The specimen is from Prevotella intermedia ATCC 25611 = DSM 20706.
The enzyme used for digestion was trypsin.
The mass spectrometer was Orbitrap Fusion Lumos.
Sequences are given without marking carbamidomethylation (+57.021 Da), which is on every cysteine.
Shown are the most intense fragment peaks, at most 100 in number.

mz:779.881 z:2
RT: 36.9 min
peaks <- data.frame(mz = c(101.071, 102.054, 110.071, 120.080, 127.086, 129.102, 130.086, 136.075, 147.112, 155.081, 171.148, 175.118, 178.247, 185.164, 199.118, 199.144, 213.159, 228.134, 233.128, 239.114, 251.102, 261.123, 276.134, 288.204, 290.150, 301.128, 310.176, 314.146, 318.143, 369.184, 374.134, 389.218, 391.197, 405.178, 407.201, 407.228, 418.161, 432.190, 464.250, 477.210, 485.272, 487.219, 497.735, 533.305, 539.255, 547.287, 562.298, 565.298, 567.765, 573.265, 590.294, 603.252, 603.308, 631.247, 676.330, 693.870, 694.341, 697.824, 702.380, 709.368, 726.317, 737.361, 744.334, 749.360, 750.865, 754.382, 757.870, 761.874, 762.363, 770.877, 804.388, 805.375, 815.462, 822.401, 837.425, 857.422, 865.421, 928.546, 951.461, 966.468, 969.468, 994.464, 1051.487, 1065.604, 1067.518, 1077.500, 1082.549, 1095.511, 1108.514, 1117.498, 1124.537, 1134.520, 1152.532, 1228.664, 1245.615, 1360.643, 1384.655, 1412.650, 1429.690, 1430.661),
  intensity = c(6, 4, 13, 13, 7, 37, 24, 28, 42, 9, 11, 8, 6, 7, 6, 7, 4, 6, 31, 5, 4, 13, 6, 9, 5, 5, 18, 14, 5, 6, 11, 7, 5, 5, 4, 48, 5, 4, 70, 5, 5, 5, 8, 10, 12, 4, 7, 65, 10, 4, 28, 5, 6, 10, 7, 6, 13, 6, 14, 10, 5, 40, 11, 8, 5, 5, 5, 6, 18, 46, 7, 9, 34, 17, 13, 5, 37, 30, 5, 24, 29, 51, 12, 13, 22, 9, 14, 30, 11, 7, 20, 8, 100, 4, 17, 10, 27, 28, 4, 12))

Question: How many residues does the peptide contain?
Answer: Its length is 12 residues.

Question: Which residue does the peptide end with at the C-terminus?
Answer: K = lysine.

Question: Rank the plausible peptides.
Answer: (+42.01)-RDYLFQETGPYK
Probability: 90%

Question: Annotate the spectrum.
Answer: [(101.07, "immonium Q"), (102.05, "immonium E"), (120.08, "immonium F"), (127.09, "internal GP-CO"), (129.10, "y1-H2O"), (130.09, "y1-NH3"), (136.08, "immonium Y"), (147.11, "y1"), (155.08, "internal GP"), (199.12, "b1"), (233.13, "internal PY-CO"), (261.12, "internal PY"), (276.13, "internal FQ"), (310.18, "y2"), (314.15, "b2"), (318.14, "internal GPY"), (389.22, "y3-H2O"), (405.18, "internal FQE"), (407.23, "y3"), (464.25, "y4"), (477.21, "b3"), (497.74, "b7 2+"), (539.26, "b8-H2O 2+"), (547.29, "y5-H2O"), (562.30, "a4"), (565.30, "y5"), (567.77, "b9-H2O 2+"), (573.27, "b4-NH3"), (590.29, "b4"), (676.33, "y6-H2O"), (694.34, "y6"), (697.82, "b11-H2O 2+"), (709.37, "a5"), (737.36, "b5"), (770.88, "parent-H2O 2+"), (804.39, "y7-H2O"), (805.38, "y7-NH3"), (822.40, "y7"), (837.43, "a6"), (865.42, "b6"), (951.46, "y8-H2O"), (966.47, "a7"), (969.47, "y8"), (994.46, "b7"), (1067.52, "a8"), (1077.50, "b8-H2O"), (1082.55, "y9"), (1095.51, "b8"), (1124.54, "a9"), (1134.52, "b9-H2O"), (1152.53, "b9"), (1245.62, "y10"), (1360.64, "y11"), (1384.66, "a11"), (1412.65, "b11")]

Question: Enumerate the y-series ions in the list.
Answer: y1, y2, y3, y4, y5, y6, y7, y8, y9, y10 and y11.

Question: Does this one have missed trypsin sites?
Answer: 1 found, after R1.

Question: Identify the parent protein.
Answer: Nuclease (nucA, A0A140JTF2), residues 315 to 326 (other genes whose proteins hold it: 11).

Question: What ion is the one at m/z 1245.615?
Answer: At m/z 1245.615: y10, corresponding to the last 10 residues (YLFQETGPYK), charge 1+.